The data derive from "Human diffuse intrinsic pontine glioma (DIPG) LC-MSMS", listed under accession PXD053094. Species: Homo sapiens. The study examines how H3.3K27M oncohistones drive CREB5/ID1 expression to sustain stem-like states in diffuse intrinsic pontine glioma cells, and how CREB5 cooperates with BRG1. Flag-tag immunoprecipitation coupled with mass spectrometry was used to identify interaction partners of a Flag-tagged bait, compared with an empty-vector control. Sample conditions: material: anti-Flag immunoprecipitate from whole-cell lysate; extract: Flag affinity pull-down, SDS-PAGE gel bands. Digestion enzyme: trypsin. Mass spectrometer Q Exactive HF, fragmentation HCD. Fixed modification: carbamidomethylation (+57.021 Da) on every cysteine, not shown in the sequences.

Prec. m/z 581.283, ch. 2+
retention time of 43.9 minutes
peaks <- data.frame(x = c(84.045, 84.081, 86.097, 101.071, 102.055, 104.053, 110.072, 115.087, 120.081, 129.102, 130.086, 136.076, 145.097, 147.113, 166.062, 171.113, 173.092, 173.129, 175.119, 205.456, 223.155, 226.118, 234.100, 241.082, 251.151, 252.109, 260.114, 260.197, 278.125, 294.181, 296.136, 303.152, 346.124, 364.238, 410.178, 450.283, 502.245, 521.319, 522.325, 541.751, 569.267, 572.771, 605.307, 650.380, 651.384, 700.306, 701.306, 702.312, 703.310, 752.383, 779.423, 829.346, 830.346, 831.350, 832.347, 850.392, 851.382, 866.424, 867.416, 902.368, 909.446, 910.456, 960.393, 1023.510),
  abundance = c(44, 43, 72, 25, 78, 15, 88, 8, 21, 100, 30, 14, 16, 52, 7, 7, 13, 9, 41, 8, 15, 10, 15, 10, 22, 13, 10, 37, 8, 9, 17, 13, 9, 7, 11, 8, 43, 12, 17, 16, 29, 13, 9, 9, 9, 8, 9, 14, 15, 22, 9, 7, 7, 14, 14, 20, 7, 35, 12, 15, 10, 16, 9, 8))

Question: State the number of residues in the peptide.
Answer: Peptide length = 10 residues.

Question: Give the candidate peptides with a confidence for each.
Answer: GTHNFSEELK (confidence 99%)

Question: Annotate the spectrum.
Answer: 84.05 (imm E-H2O), 84.08 (imm K-NH3), 86.10 (imm L/I), 102.06 (imm E), 110.07 (imm H), 120.08 (imm F), 129.10 (y1-H2O), 130.09 (y1-NH3), 147.11 (y1), 260.20 (y2), 278.13 (b3-H2O), 296.14 (b3), 346.12 (internal-SEE), 410.18 (b4), 502.25 (y8^2+), 572.77 (precursor-NH3^2+), 752.38 (y6), 866.42 (y7), 902.37 (b8)